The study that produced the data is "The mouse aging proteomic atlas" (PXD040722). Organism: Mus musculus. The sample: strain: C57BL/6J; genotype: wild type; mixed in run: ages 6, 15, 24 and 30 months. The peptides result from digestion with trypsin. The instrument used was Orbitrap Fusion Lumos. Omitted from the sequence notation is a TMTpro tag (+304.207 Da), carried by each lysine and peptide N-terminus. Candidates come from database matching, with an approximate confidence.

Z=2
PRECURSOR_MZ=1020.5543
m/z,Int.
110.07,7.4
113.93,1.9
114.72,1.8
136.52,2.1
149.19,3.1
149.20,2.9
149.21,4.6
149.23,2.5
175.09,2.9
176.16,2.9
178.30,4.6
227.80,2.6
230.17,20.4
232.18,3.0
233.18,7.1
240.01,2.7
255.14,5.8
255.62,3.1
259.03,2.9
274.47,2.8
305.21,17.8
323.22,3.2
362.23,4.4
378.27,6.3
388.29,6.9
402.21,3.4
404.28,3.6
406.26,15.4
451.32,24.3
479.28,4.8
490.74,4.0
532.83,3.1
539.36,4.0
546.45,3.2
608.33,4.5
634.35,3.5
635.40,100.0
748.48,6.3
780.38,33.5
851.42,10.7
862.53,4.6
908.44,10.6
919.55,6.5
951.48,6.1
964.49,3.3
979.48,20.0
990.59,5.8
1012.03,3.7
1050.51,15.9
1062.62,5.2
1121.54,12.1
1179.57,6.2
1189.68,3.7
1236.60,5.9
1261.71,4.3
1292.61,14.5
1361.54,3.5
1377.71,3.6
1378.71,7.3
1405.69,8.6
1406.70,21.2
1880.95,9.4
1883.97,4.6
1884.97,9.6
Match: TW(ox)GDAGAAAGGGIPSK (confidence 0.90)
Mods: oxidation on W2
Chemical formula: C77[13C]14H144N20[15N]4O28
Theoretical neutral mass: 2039.0933 Da
Precursor error: +0.4 ppm
Share of listed intensity explained: 61%
Bond coverage: 12 of 15
Source protein: cAMP-dependent protein kinase type II-beta regulatory subunit (Prkar2b, P31324)
Location: 57-72
Precursor neutral mass: 2039.094 Da
Residues whose order the peaks leave open: G3-D4, P14-S15
Assignments: tag ion 305.21, a1 378.27, b1 406.26, y1 451.32, b2 608.33, y3 635.40, y4 748.48, b4 780.38, b5 851.42, y6 862.53, b6 908.44, y7 919.55, a7 951.48, b7 979.48, y8 990.59, parent-NH3++ 1012.03, b8 1050.51, b9 1121.54, y11 1189.68, b12 1292.61, a13 1377.71, b13 1405.69